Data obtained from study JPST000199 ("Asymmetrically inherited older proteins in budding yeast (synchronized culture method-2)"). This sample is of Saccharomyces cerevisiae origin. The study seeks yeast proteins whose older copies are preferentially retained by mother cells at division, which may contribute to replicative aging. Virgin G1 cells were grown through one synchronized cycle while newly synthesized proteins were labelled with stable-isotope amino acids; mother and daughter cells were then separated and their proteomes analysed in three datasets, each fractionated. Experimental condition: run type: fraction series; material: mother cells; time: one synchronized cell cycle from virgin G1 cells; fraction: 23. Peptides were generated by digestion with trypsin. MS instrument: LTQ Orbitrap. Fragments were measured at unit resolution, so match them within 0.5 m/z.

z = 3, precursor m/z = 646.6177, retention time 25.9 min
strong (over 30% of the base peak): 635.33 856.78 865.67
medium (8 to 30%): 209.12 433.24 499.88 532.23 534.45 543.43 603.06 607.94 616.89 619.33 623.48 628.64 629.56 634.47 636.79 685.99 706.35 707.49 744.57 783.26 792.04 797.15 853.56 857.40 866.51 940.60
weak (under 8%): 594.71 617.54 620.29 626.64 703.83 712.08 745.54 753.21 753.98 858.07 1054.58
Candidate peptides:
* AHFC[+57.0215]GSSHNSFSSVSGNR 99%
Mods: carbamidomethylation on C4
Elemental formula: C79H116N28O28S
Calculated mass: 1936.8235 Da
Precursor mass error: +4.0 ppm
Taxon: Saccharomyces cerevisiae
Neutral mass: 1936.831 Da
Labelled peaks: b2 (209.12) | y4 (433.24) | b9++ (499.88) | y5 (532.23) | b10-H2O++ (534.45) | b10++ (543.43) | b11-H2O++ (607.94) | b11++ (616.89) | y6 (619.33) | y6 iso1 (620.29) | b13++ (703.83) | y7 (706.35) | y7 iso1 (707.49) | y14++ (712.08) | b14-H2O++ (744.57) | b14++ (753.21) | y15++ (792.04) | b15++ (797.15) | y8 (853.56) | y16-H2O++ or y16-NH3++ (856.78) | y16++ (865.67) | y9 (940.60) | y10 (1054.58)